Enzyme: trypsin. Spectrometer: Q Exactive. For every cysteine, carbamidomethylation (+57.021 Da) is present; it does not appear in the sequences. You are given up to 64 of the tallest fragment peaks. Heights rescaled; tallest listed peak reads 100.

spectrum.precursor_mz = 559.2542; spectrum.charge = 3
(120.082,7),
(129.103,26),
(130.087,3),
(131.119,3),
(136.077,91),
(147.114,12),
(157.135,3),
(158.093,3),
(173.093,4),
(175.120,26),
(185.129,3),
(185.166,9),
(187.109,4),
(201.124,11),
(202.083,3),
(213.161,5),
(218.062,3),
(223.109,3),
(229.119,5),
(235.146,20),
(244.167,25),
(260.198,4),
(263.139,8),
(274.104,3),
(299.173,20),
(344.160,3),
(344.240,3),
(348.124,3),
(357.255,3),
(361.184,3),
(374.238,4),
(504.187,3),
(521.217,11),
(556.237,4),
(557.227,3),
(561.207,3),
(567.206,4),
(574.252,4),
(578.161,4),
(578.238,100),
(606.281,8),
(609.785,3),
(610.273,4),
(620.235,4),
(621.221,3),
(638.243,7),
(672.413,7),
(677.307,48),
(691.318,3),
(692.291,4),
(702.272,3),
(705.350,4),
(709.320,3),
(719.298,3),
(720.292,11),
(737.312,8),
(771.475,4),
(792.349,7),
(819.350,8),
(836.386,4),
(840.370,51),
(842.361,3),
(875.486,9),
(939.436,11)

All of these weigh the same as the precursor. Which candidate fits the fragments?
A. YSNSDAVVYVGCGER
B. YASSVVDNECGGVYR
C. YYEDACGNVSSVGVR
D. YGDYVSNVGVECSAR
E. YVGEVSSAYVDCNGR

The peptide is YSNSDAVVYVGCGER (A). Count the b and y ions that match: 11 for A, 3 for B, 1 for C, 1 for D and 3 for E.

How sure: near certain
Ions assigned: 136.077 (imm Y), 158.093 (y1-17), 175.120 (y1), 202.083 (internal SN), 218.062 (internal GC), 223.109 (a2), 235.146 (internal VY-28), 263.139 (internal VY), 274.104 (internal SDA), 344.160 (y3-17), 348.124 (b3-17), 361.184 (y3), 504.187 (y4-17), 521.217 (y4), 561.207 (y5-17), 567.206 (b5), 578.238 (y5), 620.235 (b6-18), 621.221 (b6-17), 638.243 (b6), 677.307 (y6), 709.320 (a7), 719.298 (b7-18), 720.292 (b7-17), 737.312 (b7), 819.350 (b8-17), 836.386 (b8), 840.370 (y7), 939.436 (y8)